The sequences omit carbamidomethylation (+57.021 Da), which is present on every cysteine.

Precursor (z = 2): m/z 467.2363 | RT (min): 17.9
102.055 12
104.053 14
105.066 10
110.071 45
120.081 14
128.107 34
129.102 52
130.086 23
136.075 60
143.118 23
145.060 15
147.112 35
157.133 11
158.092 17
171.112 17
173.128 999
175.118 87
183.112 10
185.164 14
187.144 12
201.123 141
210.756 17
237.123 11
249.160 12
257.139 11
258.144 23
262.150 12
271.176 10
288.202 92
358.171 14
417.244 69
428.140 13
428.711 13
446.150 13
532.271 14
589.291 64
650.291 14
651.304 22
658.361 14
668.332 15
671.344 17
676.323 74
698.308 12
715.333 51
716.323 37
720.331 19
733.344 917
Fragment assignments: 175.118 = y1 | 288.202 = y2 | 417.244 = y3 | 532.271 = y4 | 589.291 = y5 | 676.323 = y6 | 733.344 = y7 | 201.123 = b2 | 258.144 = b3 | 158.092 = y1-NH3 | 271.176 = y2-NH3 | 715.333 = y7-H2O | 716.323 = y7-NH3 | 358.171 = y7-H2O++ | 183.112 = b2-H2O | 173.128 = a2 | 143.118 = internal IG-CO | 145.060 = internal GS | 171.112 = internal IG | 102.055 = immonium E
Peptide candidates:
* SIGSGDEIR [secure]
Elemental formula: C37H64N12O16; Precursor error: +1.8 ppm; Matched intensity: 83%; Bond coverage: 7 of 8; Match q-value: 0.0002; Protein match: Uncharacterized protein LOC116293699 (LOC116293699, A0A6P8HKW3); Precursor neutral mass: 932.458 Da; Order not shown by the fragments: S1-I2

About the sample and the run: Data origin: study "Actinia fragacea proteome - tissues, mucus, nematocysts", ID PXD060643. The origin of the sample is Actinia fragacea. Conditions of this sample: material: nematocysts; extract: SDT buffer protein extract, trypsin digest. Digestion protease: trypsin. Instrument of acquisition: Q Exactive HF.